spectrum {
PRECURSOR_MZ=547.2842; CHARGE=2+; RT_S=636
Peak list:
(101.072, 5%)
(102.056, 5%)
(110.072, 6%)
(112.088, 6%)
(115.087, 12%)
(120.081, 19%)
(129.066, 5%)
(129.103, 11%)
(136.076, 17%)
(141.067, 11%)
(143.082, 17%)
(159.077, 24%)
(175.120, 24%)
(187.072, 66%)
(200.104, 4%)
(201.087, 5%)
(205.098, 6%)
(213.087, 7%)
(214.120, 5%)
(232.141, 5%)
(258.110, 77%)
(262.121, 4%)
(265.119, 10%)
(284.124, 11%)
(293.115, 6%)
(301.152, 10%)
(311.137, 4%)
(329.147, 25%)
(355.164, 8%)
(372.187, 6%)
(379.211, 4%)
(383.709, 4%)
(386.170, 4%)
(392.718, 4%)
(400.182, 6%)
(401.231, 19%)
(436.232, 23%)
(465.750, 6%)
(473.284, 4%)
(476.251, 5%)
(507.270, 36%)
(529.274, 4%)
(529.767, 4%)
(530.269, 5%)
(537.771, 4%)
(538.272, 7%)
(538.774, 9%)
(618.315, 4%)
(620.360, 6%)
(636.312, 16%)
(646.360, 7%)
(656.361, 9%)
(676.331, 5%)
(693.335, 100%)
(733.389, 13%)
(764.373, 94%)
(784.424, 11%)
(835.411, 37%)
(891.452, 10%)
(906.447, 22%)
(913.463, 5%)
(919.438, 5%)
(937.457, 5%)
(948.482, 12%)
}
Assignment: YEQGWVRR (0.85)
Elemental formula: C49H72N16O13
Error: +6.7 ppm
Intensity explained: 17%
Bond coverage: 3 of 7
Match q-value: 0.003
Measured neutral mass: 1092.554 Da
Order not fixed by the main ion series: Q3-R7
Annotated peaks:
175.12 → y1 +R
401.23 → y6++
465.75 → y7++ +E
293.12 → b2 +YE
919.44 → b7
656.36 → y5-NH3
784.42 → y6-NH3
392.72 → y6-NH3++
913.46 → y7-NH3
265.12 → a2
891.45 → a7
538.27 → p-H2O++
538.77 → p-NH3++
101.07 → imm Q
102.06 → imm E
112.09 → imm R-NH3
136.08 → imm Y
Likely co-fragmented peptide: GEAAAGEAGFGR (2+), giving b2 187.07, y2 232.14, b3 258.11, b4 329.15, y3 379.21, b5 400.18, y4 436.23, y5 507.27, y6 636.31, y7 693.34, y8 764.37, y9 835.41, y10 906.45

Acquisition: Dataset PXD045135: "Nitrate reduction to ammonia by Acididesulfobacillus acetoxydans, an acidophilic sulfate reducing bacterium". Taxon: Acididesulfobacillus acetoxydans. The peptides come from proteins digested with trypsin. Mass spectrometer: Orbitrap Exploris 480. Fragmentation method: HCD.